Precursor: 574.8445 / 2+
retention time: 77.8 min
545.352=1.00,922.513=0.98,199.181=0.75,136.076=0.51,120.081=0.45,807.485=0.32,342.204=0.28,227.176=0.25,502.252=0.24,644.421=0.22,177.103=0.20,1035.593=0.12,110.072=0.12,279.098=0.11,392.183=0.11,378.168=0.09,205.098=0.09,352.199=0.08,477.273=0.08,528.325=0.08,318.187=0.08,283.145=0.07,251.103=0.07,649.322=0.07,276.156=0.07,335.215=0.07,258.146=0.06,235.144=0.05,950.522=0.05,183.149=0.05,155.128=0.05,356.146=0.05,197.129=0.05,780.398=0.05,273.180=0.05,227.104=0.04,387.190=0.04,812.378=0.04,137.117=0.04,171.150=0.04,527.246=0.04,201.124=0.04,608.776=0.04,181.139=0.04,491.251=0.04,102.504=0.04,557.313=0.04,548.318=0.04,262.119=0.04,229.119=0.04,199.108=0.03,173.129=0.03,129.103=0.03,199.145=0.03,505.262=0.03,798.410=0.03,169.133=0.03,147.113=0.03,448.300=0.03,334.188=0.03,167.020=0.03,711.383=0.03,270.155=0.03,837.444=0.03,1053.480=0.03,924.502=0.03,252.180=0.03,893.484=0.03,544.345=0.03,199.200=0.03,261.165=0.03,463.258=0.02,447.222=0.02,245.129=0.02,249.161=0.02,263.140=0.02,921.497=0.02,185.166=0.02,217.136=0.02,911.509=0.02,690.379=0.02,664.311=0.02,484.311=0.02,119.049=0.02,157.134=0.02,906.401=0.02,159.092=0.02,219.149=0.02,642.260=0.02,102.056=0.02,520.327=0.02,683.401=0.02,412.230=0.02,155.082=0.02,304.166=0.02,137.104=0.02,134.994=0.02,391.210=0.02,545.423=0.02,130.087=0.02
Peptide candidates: {"LLDYVPIGPR(+6)": "99%"}
Modifications: a heavy SILAC label on R10; Chemical formula: C48[13C]6H87N13O14; Calculated monoisotopic mass: 1147.6697 Da; Matched intensity: 64%; Cleavages seen: 8 of 9; Protein: Vesicle-fusing ATPase (NSF, P46459); Location: 608-617; Neutral mass: 1147.674 Da; Residues whose order the peaks leave open: G8-P9
Assignments: {"y(1)": 181.14, "y(3)": 335.22, "y(4)": 448.30, "y(5)": 545.35, "y(5)++": 273.18, "y(6)": 644.42, "y(7)": 807.49, "y(8)": 922.51, "y(9)": 1035.59, "b(2)": 227.18, "b(3)": 342.20, "b(4)": 505.26, "y(2)-NH3": 261.17, "y(3)-NH3": 318.19, "y(5)-NH3": 528.33, "a(2)": 199.18, "a(4)": 477.27, "int(GP)": 155.08, "int(VP-CO)": 169.13, "int(VP)": 197.13, "int(LD-CO)": 201.12, "int(LD)": 229.12, "int(YV-CO)": 235.14, "int(DY-CO)": 251.10, "int(YV)": 263.14, "int(DY)": 279.10, "int(DYV)": 378.17, "int(LDY)": 392.18, "int(LDYV)": 491.25, "imm. Y": 136.08}

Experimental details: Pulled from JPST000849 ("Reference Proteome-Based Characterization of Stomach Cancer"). Taxonomy: Homo sapiens. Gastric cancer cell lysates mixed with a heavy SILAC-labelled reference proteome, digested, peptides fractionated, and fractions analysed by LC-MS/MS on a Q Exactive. Recorded for this sample: strain: SNU-16; material: cells; health: stomach cancer; fraction: fraction 6. Protease for the digest: trypsin. Fragmentation was carried out by HCD, with Q Exactive as the instrument.